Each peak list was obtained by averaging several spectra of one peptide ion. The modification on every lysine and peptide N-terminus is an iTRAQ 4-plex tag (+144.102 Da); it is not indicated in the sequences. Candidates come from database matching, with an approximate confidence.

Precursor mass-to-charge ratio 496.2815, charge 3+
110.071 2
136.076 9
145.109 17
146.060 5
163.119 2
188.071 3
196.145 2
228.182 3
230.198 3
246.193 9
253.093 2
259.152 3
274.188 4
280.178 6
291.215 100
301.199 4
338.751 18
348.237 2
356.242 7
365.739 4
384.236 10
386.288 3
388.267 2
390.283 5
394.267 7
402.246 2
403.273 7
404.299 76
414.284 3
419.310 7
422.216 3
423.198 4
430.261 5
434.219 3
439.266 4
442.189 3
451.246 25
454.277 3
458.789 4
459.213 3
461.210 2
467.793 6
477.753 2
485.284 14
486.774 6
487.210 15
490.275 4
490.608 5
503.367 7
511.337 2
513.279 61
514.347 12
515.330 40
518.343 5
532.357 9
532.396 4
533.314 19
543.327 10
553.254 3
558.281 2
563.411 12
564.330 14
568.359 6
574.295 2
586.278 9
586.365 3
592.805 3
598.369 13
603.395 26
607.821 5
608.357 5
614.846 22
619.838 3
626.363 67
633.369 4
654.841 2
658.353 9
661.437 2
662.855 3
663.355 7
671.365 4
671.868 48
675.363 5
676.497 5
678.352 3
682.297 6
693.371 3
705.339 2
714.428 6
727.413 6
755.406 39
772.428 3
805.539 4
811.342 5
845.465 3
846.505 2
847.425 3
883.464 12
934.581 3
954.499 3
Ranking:
* NYMEEIKK	0.99
Intensity explained: 31%
Cleavages seen: 7 of 7
Order not shown by the fragments: none
Fragment ions: 291.215: y1 | 515.330: internal EIK | 614.846: y7++ | 533.314: y6++ | 338.751: y3++ | 145.109: whole tag | 563.411: y2 | 136.076: imm Y | 394.267: y4-H2O++ | 403.273: y4++ | 467.793: y5++ | 682.297: b4 | 676.497: y3 | 811.342: b5 | 490.608: p-NH3+++ | 458.789: y5-H2O++ | 274.188: y1-NH3 | 490.275: p-H2O+++ | 805.539: y4 | 259.152: b1 | 934.581: y5 | 553.254: b3 | 422.216: b2

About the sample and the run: The sample analysed here came from Plasmodium falciparum. Acquired with HCD fragmentation.